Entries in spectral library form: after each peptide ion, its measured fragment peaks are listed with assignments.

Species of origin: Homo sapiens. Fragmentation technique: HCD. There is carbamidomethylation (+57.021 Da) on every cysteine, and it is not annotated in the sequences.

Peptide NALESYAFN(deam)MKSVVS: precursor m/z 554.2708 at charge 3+
mass=115.087 | int=243
mass=120.081 | int=315 | ann=immonium F
mass=129.103 | int=412
mass=134.994 | int=237
mass=136.076 | int=533 | ann=immonium Y
mass=141.066 | int=316
mass=147.113 | int=245
mass=158.093 | int=999 | ann=a2
mass=173.093 | int=223
mass=186.088 | int=661 | ann=b2
mass=204.135 | int=189
mass=215.139 | int=286 | ann=int. LE-CO
mass=218.150 | int=383
mass=223.108 | int=314
mass=226.119 | int=345
mass=243.109 | int=537
mass=243.135 | int=259 | ann=int. LE
mass=251.103 | int=180
mass=299.172 | int=419 | ann=b3
mass=342.178 | int=350
mass=362.135 | int=186
mass=392.215 | int=308
mass=413.216 | int=270
mass=480.246 | int=211
mass=492.252 | int=302 | ann=y9^2+
mass=510.755 | int=472
mass=520.317 | int=196
mass=573.784 | int=208 | ann=y10^2+
mass=574.290 | int=210 | ann=y10^2+ M+1
mass=617.301 | int=390 | ann=y11^2+
mass=672.819 | int=228 | ann=y12-H2O^2+
mass=680.363 | int=190
mass=681.822 | int=266 | ann=y12^2+
mass=682.322 | int=281 | ann=y12^2+ M+1
mass=695.389 | int=265
mass=738.868 | int=206
mass=765.394 | int=385 | ann=y7
mass=795.387 | int=594
mass=912.462 | int=478 | ann=y8
mass=983.502 | int=410 | ann=y9
Probability correct: 0.99